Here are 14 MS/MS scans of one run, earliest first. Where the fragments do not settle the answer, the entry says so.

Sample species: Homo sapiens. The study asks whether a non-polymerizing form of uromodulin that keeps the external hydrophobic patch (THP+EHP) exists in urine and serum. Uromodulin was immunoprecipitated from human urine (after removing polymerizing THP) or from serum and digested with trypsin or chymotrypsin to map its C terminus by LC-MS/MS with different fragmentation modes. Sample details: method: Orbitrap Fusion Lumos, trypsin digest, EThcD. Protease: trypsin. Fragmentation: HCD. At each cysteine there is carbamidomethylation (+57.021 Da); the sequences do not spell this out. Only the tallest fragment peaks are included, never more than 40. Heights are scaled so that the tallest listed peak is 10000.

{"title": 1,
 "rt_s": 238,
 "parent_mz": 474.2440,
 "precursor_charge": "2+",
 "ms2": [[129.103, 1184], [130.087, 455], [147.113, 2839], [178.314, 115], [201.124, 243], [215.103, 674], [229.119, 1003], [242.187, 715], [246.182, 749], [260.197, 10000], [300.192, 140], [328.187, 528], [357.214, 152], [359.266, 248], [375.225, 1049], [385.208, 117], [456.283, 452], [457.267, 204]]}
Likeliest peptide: GLETDERK (prob. 55%)
Peaks accounted for: [(129.10, "y1-H2O"), (130.09, "y1-NH3"), (147.11, "y1")]

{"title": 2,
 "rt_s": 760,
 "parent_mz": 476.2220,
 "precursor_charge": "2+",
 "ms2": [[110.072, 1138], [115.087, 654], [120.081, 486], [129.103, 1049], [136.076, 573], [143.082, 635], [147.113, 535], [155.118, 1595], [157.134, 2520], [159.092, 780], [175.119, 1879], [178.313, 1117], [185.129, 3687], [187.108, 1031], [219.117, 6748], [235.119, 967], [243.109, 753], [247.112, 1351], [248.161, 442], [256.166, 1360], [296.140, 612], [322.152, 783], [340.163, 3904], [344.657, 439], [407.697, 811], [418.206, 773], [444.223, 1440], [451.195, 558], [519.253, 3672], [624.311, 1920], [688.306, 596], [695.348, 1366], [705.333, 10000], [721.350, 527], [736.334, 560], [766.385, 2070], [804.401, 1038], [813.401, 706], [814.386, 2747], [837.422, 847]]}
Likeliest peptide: M[Oxidation]VWTQDR (prob. 99%)
Mods: oxidation on M1 | Calculated monoisotopic mass: 950.4280 Da | Error: +1.5 ppm | Bonds covered: 5 of 6
Peaks accounted for: [(159.09, "immonium W"), (175.12, "y1"), (219.12, "a2"), (247.11, "b2"), (344.66, "y5-NH3^2"), (418.21, "y3"), (444.22, "p-CH4SO^2"), (519.25, "y4"), (688.31, "y5-NH3"), (705.33, "y5"), (804.40, "y6")]

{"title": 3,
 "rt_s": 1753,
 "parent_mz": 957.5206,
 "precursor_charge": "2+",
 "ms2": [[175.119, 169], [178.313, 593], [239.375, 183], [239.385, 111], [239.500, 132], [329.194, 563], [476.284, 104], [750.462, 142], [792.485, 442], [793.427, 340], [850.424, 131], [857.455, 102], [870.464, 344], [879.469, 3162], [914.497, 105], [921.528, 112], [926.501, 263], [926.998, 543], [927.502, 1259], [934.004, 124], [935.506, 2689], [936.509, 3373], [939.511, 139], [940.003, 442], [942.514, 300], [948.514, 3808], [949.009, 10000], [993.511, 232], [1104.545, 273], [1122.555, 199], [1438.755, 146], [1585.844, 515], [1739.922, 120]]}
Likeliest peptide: TARPPLREQQFNSTIR (prob. 90%)
Mods: none | Calculated monoisotopic mass: 1913.0231 Da | Error: +1.8 ppm | Bonds covered: 5 of 15
Peaks accounted for: [(175.12, "y1"), (329.19, "b3"), (476.28, "y4"), (792.49, "b7"), (793.43, "y13^2"), (870.46, "b15^2"), (921.53, "b8"), (948.51, "p-H2O^2"), (949.01, "p-NH3^2"), (993.51, "y8"), (1104.55, "y9-H2O"), (1122.56, "y9"), (1438.76, "b12"), (1585.84, "y13"), (1739.92, "b15")]

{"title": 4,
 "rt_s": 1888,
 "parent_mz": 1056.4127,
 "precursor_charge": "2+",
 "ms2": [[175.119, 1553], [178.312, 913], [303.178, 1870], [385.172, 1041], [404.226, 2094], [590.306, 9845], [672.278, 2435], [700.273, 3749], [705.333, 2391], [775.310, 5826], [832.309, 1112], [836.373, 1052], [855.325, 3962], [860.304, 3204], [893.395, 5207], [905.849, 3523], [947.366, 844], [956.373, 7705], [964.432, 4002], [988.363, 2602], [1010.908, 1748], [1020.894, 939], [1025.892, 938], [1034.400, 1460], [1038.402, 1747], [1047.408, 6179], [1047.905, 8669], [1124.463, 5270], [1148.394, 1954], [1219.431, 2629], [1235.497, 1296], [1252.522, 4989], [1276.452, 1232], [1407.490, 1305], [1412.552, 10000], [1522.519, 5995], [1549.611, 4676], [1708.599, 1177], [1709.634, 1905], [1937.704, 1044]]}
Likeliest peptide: AETTCHCQCAGMDWTGAR (prob. 99%)
Mods: only the fixed ones | Calculated monoisotopic mass: 2110.8077 Da | Error: +1.5 ppm | Bonds covered: 16 of 17
Peaks accounted for: [(175.12, "y1"), (303.18, "y3"), (385.17, "b4-H2O"), (404.23, "y4"), (590.31, "y5"), (672.28, "a6"), (700.27, "b6"), (705.33, "y6"), (775.31, "y13^2"), (832.31, "a7"), (836.37, "y7"), (855.33, "y14^2"), (860.30, "b7"), (893.40, "y8"), (905.85, "y15^2"), (947.37, "y16-H2O^2"), (956.37, "y16^2"), (964.43, "y9"), (988.36, "b8"), (1020.89, "y17^2"), (1047.41, "p-H2O^2"), (1047.91, "p-NH3^2"), (1124.46, "y10"), (1148.39, "b9"), (1219.43, "b10"), (1235.50, "y11-NH3"), (1252.52, "y11"), (1276.45, "b11"), (1407.49, "b12"), (1412.55, "y12"), (1522.52, "b13"), (1549.61, "y13"), (1708.60, "b14"), (1709.63, "y14"), (1937.70, "b17")]

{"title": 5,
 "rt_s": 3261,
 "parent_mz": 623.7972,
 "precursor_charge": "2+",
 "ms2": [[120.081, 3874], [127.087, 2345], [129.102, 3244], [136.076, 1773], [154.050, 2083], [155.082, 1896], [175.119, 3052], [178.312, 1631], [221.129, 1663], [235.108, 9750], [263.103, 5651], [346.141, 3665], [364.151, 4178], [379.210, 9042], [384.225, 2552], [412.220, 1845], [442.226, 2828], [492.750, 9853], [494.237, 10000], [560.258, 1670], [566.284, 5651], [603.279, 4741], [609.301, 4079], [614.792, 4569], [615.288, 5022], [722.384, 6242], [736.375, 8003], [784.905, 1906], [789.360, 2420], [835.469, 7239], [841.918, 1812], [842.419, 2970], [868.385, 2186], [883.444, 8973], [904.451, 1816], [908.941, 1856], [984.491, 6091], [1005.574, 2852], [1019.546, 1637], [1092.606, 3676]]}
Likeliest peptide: DFTFNKDGFR (prob. 99%)
Mods: none | Calculated monoisotopic mass: 1245.5778 Da | Error: +1.6 ppm | Bonds covered: 7 of 9
Peaks accounted for: [(120.08, "immonium F"), (175.12, "y1"), (235.11, "a2"), (263.10, "b2"), (346.14, "b3-H2O"), (364.15, "b3"), (379.21, "y3"), (442.23, "y7^2"), (492.75, "y8^2"), (494.24, "y4"), (566.28, "y9^2"), (614.79, "p-H2O^2"), (615.29, "p-NH3^2"), (736.38, "y6"), (868.39, "b7"), (883.44, "y7"), (984.49, "y8")]

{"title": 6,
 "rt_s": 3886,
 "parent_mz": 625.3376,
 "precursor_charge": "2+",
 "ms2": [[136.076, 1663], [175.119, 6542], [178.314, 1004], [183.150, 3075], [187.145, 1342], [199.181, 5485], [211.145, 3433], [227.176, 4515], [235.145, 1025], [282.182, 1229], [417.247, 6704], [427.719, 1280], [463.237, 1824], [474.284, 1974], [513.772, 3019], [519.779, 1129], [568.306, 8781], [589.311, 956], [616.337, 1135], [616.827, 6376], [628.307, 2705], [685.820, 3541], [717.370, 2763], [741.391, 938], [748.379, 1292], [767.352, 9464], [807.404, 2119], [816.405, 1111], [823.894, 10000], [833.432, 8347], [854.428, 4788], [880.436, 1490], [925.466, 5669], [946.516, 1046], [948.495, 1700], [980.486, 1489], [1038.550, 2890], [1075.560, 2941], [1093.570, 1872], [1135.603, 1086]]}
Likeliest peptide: RIYWVDLER (prob. 99%)
Mods: none | Calculated monoisotopic mass: 1248.6615 Da | Error: -0.7 ppm | Bonds covered: 5 of 8
Peaks accounted for: [(136.08, "immonium Y"), (175.12, "y1"), (417.25, "y3"), (463.24, "internal IYW"), (616.34, "p-H2O^2"), (616.83, "p-NH3^2"), (816.41, "b6-NH3"), (833.43, "b6"), (946.52, "b7"), (980.49, "y7"), (1075.56, "b8"), (1093.57, "y8")]

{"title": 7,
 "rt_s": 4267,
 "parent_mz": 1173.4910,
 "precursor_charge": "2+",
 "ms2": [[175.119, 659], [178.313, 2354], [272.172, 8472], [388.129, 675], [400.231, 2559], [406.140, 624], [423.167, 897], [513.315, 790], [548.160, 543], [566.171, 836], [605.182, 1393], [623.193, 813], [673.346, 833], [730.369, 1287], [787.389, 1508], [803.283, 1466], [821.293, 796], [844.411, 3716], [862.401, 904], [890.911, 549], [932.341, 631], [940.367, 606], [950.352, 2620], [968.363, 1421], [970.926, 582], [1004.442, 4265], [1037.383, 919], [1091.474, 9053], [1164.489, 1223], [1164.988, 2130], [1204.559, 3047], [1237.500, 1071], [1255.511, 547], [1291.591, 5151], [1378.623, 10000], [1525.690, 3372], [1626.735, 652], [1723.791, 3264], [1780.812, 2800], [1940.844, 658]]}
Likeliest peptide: TGSCCGPTFSSLSCGGGCLQPR (prob. 99%)
Mods: only the fixed ones | Calculated monoisotopic mass: 2344.9657 Da | Error: +0.7 ppm | Bonds covered: 18 of 21
Peaks accounted for: [(175.12, "y1"), (272.17, "y2"), (388.13, "b4-H2O"), (400.23, "y3"), (406.14, "b4"), (513.32, "y4"), (548.16, "b5-H2O"), (566.17, "b5"), (605.18, "b6-H2O"), (623.19, "b6"), (673.35, "y5"), (730.37, "y6"), (787.39, "y7"), (803.28, "b8-H2O"), (821.29, "b8"), (844.41, "y8"), (862.40, "y16^2"), (890.91, "y17^2"), (940.37, "a9"), (950.35, "b9-H2O"), (968.36, "b9"), (970.93, "y18^2"), (1004.44, "y9"), (1037.38, "b10-H2O"), (1091.47, "y10"), (1164.49, "p-H2O^2"), (1164.99, "p-NH3^2"), (1204.56, "y11"), (1237.50, "b12-H2O"), (1255.51, "b12"), (1291.59, "y12"), (1378.62, "y13"), (1525.69, "y14"), (1626.74, "y15"), (1723.79, "y16"), (1780.81, "y17"), (1940.84, "y18")]

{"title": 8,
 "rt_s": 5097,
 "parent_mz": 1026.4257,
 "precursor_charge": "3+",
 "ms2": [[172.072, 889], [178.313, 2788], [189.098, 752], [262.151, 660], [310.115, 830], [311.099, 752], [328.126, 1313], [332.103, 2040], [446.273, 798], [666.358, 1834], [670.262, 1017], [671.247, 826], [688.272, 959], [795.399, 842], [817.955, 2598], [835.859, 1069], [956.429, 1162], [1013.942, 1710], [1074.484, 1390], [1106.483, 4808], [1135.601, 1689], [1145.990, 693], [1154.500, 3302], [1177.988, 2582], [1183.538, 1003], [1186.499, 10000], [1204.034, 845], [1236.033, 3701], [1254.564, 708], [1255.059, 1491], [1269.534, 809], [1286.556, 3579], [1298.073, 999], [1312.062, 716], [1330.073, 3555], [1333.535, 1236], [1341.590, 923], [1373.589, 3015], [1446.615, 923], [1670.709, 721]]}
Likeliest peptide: GNCSSTVCGQDLQSHLCM[Oxidation]CAEGYALSR (prob. 99%)
Mods: oxidation on M18 | Calculated monoisotopic mass: 3076.2565 Da | Error: -0.4 ppm | Bonds covered: 16 of 26
Peaks accounted for: [(172.07, "b2"), (262.15, "y2"), (332.10, "b3"), (446.27, "y4"), (666.36, "y6"), (688.27, "b7-H2O"), (795.40, "y7"), (835.86, "y14^2"), (956.43, "y16^2"), (1013.94, "y17^2"), (1074.48, "y19-CH4SO^2"), (1106.48, "y19^2"), (1154.50, "y20-CH4SO^2"), (1177.99, "y20-NH3^2"), (1186.50, "y20^2"), (1204.03, "y21-CH4SO^2"), (1236.03, "y21^2"), (1254.56, "y22-CH4SO^2"), (1255.06, "y22-CH4SO^2 13C"), (1269.53, "y11-CH4SO"), (1286.56, "y22^2"), (1298.07, "y23-CH4SO^2"), (1330.07, "y23^2"), (1333.54, "y11"), (1341.59, "y24-CH4SO^2"), (1373.59, "y24^2"), (1446.62, "y12"), (1670.71, "y14")]

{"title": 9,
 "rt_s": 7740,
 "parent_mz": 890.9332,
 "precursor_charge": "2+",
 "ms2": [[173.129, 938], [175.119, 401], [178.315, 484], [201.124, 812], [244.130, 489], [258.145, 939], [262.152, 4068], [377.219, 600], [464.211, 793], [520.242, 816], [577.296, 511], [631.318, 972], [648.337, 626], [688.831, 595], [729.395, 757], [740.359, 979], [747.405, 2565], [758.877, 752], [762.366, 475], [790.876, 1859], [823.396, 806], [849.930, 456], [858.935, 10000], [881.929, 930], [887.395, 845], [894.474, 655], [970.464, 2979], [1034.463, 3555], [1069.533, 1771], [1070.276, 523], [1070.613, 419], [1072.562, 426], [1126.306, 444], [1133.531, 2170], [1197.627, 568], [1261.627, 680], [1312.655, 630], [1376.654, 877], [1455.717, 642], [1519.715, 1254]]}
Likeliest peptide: SLGFDKVFM[Oxidation]YLSDSR (prob. 99%)
Mods: oxidation on M9 | Calculated monoisotopic mass: 1779.8502 Da | Error: +0.9 ppm | Bonds covered: 12 of 14
Peaks accounted for: [(173.13, "a2"), (175.12, "y1"), (201.12, "b2"), (244.13, "internal DK"), (258.15, "b3"), (262.15, "y2"), (464.21, "y4"), (520.24, "b5"), (577.30, "y5"), (631.32, "y10^2"), (648.34, "b6"), (688.83, "y11^2"), (729.40, "b7-H2O"), (740.36, "y6"), (747.41, "b7"), (758.88, "y13-CH4SO^2"), (762.37, "y12^2"), (790.88, "y13^2"), (823.40, "y7-CH4SO"), (858.94, "p-CH4SO^2"), (881.93, "p-H2O^2"), (887.40, "y7"), (894.47, "b8"), (970.46, "y8-CH4SO"), (1034.46, "y8"), (1069.53, "y9-CH4SO"), (1133.53, "y9"), (1197.63, "y10-CH4SO"), (1261.63, "y10"), (1312.66, "y11-CH4SO"), (1376.65, "y11"), (1455.72, "b13-CH4SO"), (1519.72, "b13")]

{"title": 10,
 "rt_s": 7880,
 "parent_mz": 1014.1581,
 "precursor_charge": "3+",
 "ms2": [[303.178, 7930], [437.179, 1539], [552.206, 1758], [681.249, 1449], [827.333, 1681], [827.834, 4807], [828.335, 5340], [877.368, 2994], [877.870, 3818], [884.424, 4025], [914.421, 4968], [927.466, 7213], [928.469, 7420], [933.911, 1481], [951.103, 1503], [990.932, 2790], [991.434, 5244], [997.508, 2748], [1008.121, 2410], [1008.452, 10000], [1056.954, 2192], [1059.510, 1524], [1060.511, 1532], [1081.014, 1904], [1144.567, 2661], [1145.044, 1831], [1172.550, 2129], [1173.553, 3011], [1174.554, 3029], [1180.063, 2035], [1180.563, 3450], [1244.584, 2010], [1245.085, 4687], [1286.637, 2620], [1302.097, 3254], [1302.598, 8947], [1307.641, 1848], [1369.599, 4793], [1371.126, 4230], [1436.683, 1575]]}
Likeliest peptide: VTAIDDKDFGLNSEVEYFISNDNHLGK (prob. 60%)
Peaks accounted for: [(884.42, "y8"), (997.51, "y9"), (1144.57, "y10"), (1307.64, "y11"), (1436.68, "y12")]

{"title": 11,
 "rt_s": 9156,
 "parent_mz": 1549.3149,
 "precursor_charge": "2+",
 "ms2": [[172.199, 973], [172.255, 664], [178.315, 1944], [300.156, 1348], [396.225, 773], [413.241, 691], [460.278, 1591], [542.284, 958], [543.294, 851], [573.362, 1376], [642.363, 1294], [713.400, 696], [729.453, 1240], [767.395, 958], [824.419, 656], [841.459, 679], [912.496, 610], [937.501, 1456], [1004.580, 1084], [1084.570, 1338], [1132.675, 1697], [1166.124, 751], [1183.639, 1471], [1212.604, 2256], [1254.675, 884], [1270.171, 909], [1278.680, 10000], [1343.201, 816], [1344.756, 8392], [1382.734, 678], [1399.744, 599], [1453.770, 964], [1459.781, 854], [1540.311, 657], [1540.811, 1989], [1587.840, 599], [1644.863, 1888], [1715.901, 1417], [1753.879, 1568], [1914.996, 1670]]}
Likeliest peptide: GLELEPGAGLFVAQAGGADPDKFQGVIAELK (prob. 99%)
Mods: none | Calculated monoisotopic mass: 3096.6132 Da | Error: +0.7 ppm | Bonds covered: 19 of 30
Peaks accounted for: [(300.16, "b3"), (396.23, "internal PGAGL"), (413.24, "b4"), (460.28, "y4"), (542.28, "b5"), (543.29, "internal PGAGLF"), (573.36, "y5"), (729.45, "y7"), (767.40, "b8"), (824.42, "b9"), (937.50, "b10"), (1004.58, "y9"), (1084.57, "b11"), (1132.68, "y10"), (1166.12, "y23^2"), (1183.64, "b12"), (1254.68, "b13"), (1270.17, "y26-NH3^2"), (1278.68, "y26^2"), (1343.20, "y27^2"), (1344.76, "y12"), (1382.73, "b14"), (1399.74, "y28^2"), (1453.77, "b15"), (1459.78, "y13"), (1540.31, "p-H2O^2"), (1540.81, "p-NH3^2"), (1587.84, "y15"), (1644.86, "y16"), (1715.90, "y17"), (1753.88, "b19"), (1915.00, "y19")]

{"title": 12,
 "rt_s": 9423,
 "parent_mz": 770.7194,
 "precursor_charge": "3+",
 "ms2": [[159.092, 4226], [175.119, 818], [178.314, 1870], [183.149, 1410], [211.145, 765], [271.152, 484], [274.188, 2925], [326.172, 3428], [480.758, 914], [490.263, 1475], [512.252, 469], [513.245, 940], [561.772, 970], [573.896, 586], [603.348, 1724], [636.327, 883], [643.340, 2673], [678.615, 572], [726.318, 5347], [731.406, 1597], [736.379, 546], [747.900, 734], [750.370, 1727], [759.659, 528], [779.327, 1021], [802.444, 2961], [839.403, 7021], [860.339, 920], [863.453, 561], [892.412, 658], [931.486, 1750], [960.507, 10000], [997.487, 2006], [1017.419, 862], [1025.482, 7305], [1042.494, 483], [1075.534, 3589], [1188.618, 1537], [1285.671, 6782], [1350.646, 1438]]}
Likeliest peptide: NRDGPADIWPLDPLNGAWFR (prob. 99%)
Mods: none | Calculated monoisotopic mass: 2309.1341 Da | Error: +1.0 ppm | Bonds covered: 11 of 19
Peaks accounted for: [(159.09, "immonium W"), (175.12, "y1"), (183.15, "internal PL-CO"), (211.15, "internal PL"), (271.15, "b2"), (326.17, "internal PLD"), (480.76, "y8^2"), (512.25, "internal DIWP"), (513.25, "b9^2"), (561.77, "b10^2"), (636.33, "y5"), (643.34, "y11^2"), (726.32, "b7"), (736.38, "y12^2"), (750.37, "y6"), (839.40, "b8"), (863.45, "y7"), (960.51, "y8"), (997.49, "a9"), (1025.48, "b9"), (1075.53, "y9"), (1188.62, "y10"), (1285.67, "y11"), (1350.65, "b12")]

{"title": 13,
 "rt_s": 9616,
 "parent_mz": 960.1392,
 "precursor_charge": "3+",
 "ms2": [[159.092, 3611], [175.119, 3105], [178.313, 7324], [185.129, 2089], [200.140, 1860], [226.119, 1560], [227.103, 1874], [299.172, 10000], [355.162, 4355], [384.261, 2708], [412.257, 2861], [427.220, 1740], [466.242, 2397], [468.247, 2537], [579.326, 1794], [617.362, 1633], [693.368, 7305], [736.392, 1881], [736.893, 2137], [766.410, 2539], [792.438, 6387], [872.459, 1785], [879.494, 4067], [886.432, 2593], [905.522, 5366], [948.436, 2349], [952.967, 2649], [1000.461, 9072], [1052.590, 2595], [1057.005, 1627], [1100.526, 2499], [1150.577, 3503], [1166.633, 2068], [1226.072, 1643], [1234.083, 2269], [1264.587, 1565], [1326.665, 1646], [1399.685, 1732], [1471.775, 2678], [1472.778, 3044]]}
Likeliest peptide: ALNIPEQLPQWDM[Oxidation]CNFLVNLQYR (prob. 99%)
Mods: oxidation on M13 | Calculated monoisotopic mass: 2877.3942 Da | Error: +0.5 ppm | Bonds covered: 14 of 22
Peaks accounted for: [(159.09, "immonium W"), (175.12, "y1"), (185.13, "b2"), (226.12, "internal PQ"), (227.10, "internal PE"), (299.17, "b3"), (355.16, "internal PEQ"), (384.26, "a4"), (412.26, "b4"), (466.24, "y3"), (468.25, "internal IPEQ"), (579.33, "y4"), (693.37, "y5"), (766.41, "b7"), (792.44, "y6"), (879.49, "b8"), (905.52, "y7"), (1000.46, "y15^2"), (1052.59, "y8"), (1057.01, "y16^2"), (1166.63, "y9"), (1234.08, "y19^2"), (1326.67, "y10")]

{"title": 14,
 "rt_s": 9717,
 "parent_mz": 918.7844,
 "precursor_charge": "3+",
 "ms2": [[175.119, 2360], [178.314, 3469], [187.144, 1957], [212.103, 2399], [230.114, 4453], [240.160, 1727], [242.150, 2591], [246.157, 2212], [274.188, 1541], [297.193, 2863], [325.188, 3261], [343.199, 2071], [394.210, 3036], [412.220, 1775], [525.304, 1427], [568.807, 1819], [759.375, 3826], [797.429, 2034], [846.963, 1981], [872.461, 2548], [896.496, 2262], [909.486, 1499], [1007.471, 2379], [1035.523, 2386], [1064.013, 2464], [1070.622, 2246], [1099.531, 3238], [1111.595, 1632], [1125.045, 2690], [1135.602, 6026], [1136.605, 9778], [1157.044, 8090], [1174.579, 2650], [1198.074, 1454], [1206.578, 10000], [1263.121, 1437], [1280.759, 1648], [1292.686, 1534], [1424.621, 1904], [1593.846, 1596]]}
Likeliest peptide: GATIVDALDTLFIMEM[Oxidation]KHEFEEAK (prob. 65%); or GATIVDALDTLFIM[Oxidation]EMKHEFEEAK (prob. 25%)
Peaks accounted for, assuming the first: [(212.10, "b3-H2O"), (230.11, "b3"), (325.19, "b4-H2O"), (343.20, "b4"), (1007.47, "y16^2"), (1064.01, "y17^2"), (1099.53, "y18^2"), (1125.05, "y19-CH4SO^2"), (1157.04, "y19^2"), (1174.58, "y20-CH4SO^2"), (1198.07, "y20-NH3^2"), (1206.58, "y20^2"), (1263.12, "y21^2"), (1424.62, "y11")]